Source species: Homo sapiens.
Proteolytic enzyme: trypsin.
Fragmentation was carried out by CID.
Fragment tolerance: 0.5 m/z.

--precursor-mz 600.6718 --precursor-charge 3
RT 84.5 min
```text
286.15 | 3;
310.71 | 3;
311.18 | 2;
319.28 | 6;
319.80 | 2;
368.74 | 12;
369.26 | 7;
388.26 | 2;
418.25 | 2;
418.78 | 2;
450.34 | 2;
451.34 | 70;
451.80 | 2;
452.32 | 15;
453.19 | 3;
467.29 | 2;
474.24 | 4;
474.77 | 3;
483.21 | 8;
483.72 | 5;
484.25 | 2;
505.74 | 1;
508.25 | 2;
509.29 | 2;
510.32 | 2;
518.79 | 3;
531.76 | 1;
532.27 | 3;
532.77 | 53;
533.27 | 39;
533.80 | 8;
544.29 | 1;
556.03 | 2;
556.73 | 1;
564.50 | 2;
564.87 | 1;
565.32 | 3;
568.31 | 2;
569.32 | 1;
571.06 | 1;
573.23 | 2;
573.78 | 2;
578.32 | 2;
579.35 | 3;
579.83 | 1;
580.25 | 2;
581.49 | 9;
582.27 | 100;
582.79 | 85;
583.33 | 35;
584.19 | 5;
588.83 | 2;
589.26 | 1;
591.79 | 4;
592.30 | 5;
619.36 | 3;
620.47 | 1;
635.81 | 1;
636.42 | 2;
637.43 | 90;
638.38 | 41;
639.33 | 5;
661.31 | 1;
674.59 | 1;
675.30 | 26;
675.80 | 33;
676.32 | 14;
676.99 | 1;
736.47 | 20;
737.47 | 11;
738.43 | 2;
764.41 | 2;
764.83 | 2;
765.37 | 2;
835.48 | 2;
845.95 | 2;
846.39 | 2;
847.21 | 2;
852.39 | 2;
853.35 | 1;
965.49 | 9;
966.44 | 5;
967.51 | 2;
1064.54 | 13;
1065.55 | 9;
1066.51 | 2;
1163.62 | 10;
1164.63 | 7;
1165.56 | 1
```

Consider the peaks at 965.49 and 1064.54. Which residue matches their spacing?
Difference 99.05, in line with valine (V) (residue mass 99.07).

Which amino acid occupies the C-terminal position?
It is lysine (K).

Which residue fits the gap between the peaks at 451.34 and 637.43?
The gap amounts to 186.09; the matching residue is tryptophan (W) at residue mass 186.08.

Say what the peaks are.
m/z 451.34: y1 +K[+304.2071]
m/z 637.43: y2 +W
m/z 319.28: y2^2+
m/z 736.47: y3 +V
m/z 368.74: y3^2+
m/z 835.48: y4 +V
m/z 765.37: b4
m/z 965.49: b6 +SL
m/z 483.21: b6^2+
m/z 1064.54: b7 +V
m/z 532.77: b7^2+
m/z 1163.62: b8 +V
m/z 582.27: b8^2+
m/z 675.80: b9^2+ +W
m/z 619.36: y2-H2O
m/z 620.47: y2-H2O M+1
m/z 638.38: y2 M+1
m/z 737.47: y3 M+1
m/z 966.44: b6 M+1
m/z 1065.55: b7 M+1
m/z 1164.63: b8 M+1

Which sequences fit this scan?
[+304.2071]-TEDDSLVVWK[+304.2071] (prob. 99%)

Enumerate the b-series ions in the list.
b4, b6, b7, b8 and b9.